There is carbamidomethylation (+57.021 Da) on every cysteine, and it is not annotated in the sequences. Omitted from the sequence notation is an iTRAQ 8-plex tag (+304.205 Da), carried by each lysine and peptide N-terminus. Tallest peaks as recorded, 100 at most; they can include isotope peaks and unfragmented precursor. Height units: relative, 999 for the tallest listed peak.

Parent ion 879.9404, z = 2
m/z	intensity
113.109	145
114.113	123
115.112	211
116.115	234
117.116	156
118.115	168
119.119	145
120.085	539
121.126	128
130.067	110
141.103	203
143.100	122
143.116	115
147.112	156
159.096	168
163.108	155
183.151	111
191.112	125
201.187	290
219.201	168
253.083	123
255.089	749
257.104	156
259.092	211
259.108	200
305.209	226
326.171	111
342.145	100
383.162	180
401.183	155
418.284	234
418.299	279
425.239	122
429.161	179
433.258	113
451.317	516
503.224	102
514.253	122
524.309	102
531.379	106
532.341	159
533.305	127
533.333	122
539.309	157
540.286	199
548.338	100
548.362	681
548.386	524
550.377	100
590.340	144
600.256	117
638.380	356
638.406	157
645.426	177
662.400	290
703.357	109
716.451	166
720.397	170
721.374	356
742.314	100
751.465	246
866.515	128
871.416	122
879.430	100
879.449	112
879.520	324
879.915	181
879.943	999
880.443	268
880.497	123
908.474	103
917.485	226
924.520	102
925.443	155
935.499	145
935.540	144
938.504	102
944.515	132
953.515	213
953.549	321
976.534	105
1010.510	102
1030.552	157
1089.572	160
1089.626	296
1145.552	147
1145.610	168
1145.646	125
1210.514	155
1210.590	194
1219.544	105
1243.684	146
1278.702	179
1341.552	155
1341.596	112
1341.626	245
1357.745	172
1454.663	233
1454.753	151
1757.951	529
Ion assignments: 113.11 tag reporter; 114.11 tag reporter; 115.11 tag reporter; 116.12 tag reporter; 117.12 tag reporter; 118.12 tag reporter; 119.12 tag reporter; 418.30 b1; 548.36 y4; 662.40 y5; 720.40 b4; 908.47 y7; 1210.59 y10; 1341.63 y11
Peptide candidates:
1) IMGNMMDNLFLR (fairly confident)
PTMs: only the fixed ones; Calculated monoisotopic mass: 1757.8934 Da; Matched intensity: 16%; Backbone bonds with an ion: 6 of 11; Neutral mass: 1757.866 Da; Order not fixed by the main ion series: G3-N4, M6-D7, L9-R12

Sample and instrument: Taxonomy: Arachis hypogaea. Experimental condition: run type: fraction series; material: shell; extract: high-pH reversed-phase peptide fraction; itraq channels: mixed treatment conditions. Digestion: trypsin. The instrument in this experiment was TripleTOF 5600.